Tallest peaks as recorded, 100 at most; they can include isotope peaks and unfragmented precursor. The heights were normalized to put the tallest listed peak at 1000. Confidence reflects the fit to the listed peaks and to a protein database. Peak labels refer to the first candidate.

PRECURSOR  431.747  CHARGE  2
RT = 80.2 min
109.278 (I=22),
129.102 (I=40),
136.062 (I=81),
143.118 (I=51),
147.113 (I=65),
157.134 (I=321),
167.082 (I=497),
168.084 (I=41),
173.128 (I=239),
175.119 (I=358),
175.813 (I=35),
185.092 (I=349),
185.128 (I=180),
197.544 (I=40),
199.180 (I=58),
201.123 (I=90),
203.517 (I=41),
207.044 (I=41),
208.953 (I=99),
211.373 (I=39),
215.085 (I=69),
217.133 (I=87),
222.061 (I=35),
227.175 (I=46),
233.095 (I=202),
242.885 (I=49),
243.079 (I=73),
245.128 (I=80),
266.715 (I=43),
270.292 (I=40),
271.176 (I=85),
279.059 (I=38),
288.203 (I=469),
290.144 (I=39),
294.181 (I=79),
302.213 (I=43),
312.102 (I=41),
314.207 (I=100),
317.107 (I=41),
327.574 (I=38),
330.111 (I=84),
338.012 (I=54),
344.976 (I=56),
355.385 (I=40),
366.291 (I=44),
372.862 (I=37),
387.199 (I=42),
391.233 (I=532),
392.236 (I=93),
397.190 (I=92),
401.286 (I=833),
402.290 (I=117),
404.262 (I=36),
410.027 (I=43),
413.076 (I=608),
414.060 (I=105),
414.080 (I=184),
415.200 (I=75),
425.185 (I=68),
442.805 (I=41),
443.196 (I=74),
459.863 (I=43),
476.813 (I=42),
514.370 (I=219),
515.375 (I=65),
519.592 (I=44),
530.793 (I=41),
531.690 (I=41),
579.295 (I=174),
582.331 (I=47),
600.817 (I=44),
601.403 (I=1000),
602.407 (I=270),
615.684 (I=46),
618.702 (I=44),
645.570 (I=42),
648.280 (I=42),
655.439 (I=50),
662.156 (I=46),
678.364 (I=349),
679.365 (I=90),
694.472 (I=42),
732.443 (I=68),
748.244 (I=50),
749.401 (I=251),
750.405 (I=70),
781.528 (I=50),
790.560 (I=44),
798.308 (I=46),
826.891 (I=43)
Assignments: 129.102: y1-H2O; 147.113: y1; 157.134: a2; 185.128: b2; 294.181: y2; 391.233: y3; 392.236: y3+i; 579.295: y5; 678.364: y6; 679.365: y6+i; 749.401: y7; 750.405: y7+i
Sequence: LAVGMPFK
Confidence in the match: highly likely, 95%
Mods: none | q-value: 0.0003 | Residues whose order the peaks leave open: G4-M5
Likely co-fragmented peptide: EMSLLLR (2+, m/z 431.25): 175.119: y1; 288.203: y2; 401.286: y3; 514.370: y4; 601.403: y5; 732.443: y6

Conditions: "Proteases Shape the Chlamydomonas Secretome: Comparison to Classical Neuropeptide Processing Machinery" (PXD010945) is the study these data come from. The sample was obtained from Chlamydomonas reinhardtii. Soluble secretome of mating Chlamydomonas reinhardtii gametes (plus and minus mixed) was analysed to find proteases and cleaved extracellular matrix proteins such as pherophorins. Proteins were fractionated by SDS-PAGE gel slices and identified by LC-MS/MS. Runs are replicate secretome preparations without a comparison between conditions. Recorded for this sample: material: soluble secretome of mating gametes; extract: SDS-PAGE gel slice, tryptic digest. Enzyme used for proteolysis: trypsin. The instrument used was Orbitrap Fusion.